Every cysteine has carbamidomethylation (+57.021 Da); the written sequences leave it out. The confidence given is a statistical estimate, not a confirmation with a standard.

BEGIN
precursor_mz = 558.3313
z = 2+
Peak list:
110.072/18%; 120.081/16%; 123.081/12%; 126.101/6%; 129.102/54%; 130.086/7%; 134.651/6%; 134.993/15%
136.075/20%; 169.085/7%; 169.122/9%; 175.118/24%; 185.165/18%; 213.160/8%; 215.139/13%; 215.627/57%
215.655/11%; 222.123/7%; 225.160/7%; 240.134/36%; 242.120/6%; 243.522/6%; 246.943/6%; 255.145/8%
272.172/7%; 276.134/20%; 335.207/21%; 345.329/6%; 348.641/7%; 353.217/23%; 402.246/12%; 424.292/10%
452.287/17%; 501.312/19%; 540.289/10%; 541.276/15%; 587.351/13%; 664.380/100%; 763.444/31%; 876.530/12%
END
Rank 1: [Gln->pyro-Glu]-QKLVYVLNR (prob. 0.99)
Modifications: cyclisation to pyroglutamate on the N-terminus; Elemental formula: C52H86N14O13; Bond coverage: 6 of 8; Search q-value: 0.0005; Species: Brachypodium distachyon
Matched peaks: 664.380 y5, 240.134 b2, 763.444 y6, 175.118 y1, 353.217 b3, 335.207 b3-H2O, 136.075 Y immonium, 501.312 y4, 185.165 internal LV-CO, 452.287 b4, 876.530 y7, 402.246 y3, 424.292 a4, 213.160 internal LV, 222.123 b2-H2O

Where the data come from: The analysed material came from Brachypodium distachyon. Sample details: material: leaf; health: healthy; extract: co-immunoprecipitation eluate, in-gel trypsin digest. Digestion protease: trypsin. Which instrument? Q Exactive HF. The software merged each recognised isotope cluster into one peak at charge 1.